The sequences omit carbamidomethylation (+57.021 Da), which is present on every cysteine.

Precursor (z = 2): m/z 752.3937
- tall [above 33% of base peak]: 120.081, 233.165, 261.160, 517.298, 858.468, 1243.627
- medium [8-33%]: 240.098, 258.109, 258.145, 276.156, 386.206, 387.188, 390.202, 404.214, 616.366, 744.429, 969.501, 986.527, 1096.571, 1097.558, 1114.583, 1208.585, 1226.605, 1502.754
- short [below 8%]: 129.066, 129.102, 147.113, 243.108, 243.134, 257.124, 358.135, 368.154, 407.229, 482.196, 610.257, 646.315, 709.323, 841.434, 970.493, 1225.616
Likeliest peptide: FLEQQNQVLQT[Formyl]K, probable
PTMs: formylation on T11
Elemental formula: C66H106N18O22
Precursor error: -0.0 ppm
Share of listed intensity explained: 88%
Bond coverage: 10 of 11
Observed mass: 1502.773 Da
Order not shown by the fragments: F1-L2
Annotation:
233.165 → a2
261.160 → b2
517.298 → y4
120.081 → imm. F
1243.627 → y10
858.468 → y7
1114.583 → y9
404.214 → y3
616.366 → y5
986.527 → y8
1097.558 → y9-NH3
258.145 → y2-H2O
240.098 → internal EQ-H2O
1096.571 → y9-H2O
390.202 → b3
276.156 → y2
387.188 → y3-NH3
969.501 → y8-NH3
386.206 → y3-H2O
744.429 → y6
258.109 → internal EQ
1226.605 → y10-NH3
1225.616 → y10-H2O
257.124 → internal QQ
841.434 → y7-NH3
243.108 → internal QN
147.113 → y1
129.102 → y1-H2O
243.134 → internal LE
646.315 → b5

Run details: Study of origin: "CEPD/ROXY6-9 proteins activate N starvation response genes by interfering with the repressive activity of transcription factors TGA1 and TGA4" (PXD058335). The sample was sourced from Arabidopsis thaliana. Recorded for this sample: strain: Col-0; material: root; treatment: biotin 150 µM, 1 h; extract: streptavidin pull-down of biotinylated proteins. Digestion of the proteins employed trypsin. For these measurements the instrument was Q Exactive HF. Multiply charged fragments may be listed at their singly charged m/z, since the data were charge-deconvoluted.